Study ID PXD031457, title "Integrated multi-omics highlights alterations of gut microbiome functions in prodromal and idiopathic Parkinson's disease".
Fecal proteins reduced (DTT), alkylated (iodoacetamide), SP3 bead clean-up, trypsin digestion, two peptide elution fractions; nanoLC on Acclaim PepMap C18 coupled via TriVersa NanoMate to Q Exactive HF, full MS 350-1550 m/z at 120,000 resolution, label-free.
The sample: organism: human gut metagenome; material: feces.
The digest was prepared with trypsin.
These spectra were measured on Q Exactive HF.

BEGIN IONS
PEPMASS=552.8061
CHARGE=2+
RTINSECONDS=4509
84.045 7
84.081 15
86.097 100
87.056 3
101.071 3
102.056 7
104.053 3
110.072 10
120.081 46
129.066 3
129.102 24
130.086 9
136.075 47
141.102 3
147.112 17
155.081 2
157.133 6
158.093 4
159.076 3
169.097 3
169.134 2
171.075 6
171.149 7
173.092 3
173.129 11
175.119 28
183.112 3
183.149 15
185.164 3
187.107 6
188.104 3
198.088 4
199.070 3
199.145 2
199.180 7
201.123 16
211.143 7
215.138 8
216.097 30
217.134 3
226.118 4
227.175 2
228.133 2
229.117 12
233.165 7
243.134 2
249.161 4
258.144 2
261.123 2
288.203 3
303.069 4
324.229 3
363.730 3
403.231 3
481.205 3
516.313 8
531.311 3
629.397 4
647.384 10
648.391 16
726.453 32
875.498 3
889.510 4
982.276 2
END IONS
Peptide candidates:
- TNYPLLIDR, 0.99
Monoisotopic mass: 1103.5975 Da
Mass error: +0.1 ppm
Precursor neutral mass: 1103.598 Da
Stretches of unproven order: T1-N2, I7-D8
Fragment assignments: 86.097 [Imm-L/I]; 87.056 [Imm-N]; 136.075 [Imm-Y]; 158.093 [y1-NH3]; 175.119 [y1]; 183.149 [int. PL-CO]; 188.104 [a2]; 198.088 [b2-H2O]; 199.070 [b2-NH3]; 199.180 [int. LL-CO]; 201.123 [int. ID-CO]; 211.143 [int. PL]; 216.097 [b2]; 227.175 [int. LL]; 229.117 [int. ID]; 261.123 [int. YP]; 324.229 [int. PLL]; 363.730 [y6^2+]; 403.231 [y3]; 516.313 [y4]; 629.397 [y5]; 726.453 [y6]; 889.510 [y7]